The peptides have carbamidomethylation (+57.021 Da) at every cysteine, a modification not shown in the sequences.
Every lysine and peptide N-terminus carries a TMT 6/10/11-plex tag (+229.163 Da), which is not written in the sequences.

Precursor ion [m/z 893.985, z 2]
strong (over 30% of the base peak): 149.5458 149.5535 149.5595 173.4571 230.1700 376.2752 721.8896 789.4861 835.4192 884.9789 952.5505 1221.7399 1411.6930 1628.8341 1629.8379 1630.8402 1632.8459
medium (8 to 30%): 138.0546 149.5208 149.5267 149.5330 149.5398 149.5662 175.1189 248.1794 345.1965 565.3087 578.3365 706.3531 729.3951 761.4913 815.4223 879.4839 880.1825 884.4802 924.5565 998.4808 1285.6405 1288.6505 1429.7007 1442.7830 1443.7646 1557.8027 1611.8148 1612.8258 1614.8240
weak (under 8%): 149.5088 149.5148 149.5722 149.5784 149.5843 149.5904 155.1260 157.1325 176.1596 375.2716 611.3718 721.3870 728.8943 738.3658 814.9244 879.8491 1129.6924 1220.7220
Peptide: DSKYPCSDK (almost certain, 99%)
Elemental formula: C69[13C]12H130N15[15N]3O24S | Explained intensity: 42% | Species: Homo sapiens | Measured neutral mass: 1785.955 Da | Order not shown by the fragments: S2-K3, S7-D8
Peak labels:
mz,ion
376.2752,y1
578.3365,y3
738.3658,y4
835.4192,y5
998.4808,y6
1442.7830,y8
721.8896,y8++
345.1965,b1
789.4861,b3
952.5505,b4
1411.6930,b8
706.3531,b8++
761.4913,a3
924.5565,a4
884.9789,p-H2O++
230.1700,whole tag

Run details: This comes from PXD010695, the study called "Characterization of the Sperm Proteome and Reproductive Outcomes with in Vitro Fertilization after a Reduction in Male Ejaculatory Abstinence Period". The origin of the sample is Homo sapiens. Sample conditions: material: sperm from semen; clinical group: normal. The enzyme used for digestion was trypsin. Instrument used: Orbitrap Fusion. Fragmentation used: HCD.